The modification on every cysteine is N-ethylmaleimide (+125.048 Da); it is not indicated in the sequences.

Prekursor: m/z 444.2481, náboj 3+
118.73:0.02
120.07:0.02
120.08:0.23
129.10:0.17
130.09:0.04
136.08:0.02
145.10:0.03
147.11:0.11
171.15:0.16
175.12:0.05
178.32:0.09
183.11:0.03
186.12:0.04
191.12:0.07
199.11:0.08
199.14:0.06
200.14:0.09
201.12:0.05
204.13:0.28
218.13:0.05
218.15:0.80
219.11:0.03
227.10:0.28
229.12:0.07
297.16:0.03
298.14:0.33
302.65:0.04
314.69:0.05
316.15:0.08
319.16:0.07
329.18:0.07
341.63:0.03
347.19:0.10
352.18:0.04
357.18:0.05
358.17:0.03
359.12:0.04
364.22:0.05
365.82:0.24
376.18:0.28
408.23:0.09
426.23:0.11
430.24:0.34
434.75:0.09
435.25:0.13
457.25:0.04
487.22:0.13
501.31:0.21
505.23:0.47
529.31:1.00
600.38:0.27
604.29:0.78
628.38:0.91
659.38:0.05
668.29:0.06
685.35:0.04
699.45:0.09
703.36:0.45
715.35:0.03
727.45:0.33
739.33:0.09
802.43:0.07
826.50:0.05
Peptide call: RTTAVVVVEGDGK (firm)
PTMs: none; Molecular formula: C56H99N17O20; Intensity explained: 65%; Backbone bonds with an ion: 9 of 12; Measured neutral mass: 1329.722 Da; Order not fixed by the main ion series: R1-A4
Matched peaks:
147.11 → y1
204.13 → y2
319.16 → y3
376.18 → y4
505.23 → y5
604.29 → y6
302.65 → y6++
703.36 → y7
352.18 → y7++
802.43 → y8
430.24 → b4
529.31 → b5
628.38 → b6
314.69 → b6++
727.45 → b7
364.22 → b7++
129.10 → y1-H2O
130.09 → y1-NH3
186.12 → y2-H2O
358.17 → y4-H2O
487.22 → y5-H2O
685.35 → y7-H2O
501.31 → a5
600.38 → a6
699.45 → a7
171.15 → int(VV-CO)
199.14 → int(VV)
201.12 → int(VE-CO)
229.12 → int(VE)
359.12 → int(EGDG)

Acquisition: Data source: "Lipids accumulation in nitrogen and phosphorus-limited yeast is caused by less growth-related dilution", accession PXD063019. Species in the dataset: Yarrowia lipolytica and Rhodotorula toruloides. Protease used: trypsin. For these spectra the fragmentation method was HCD.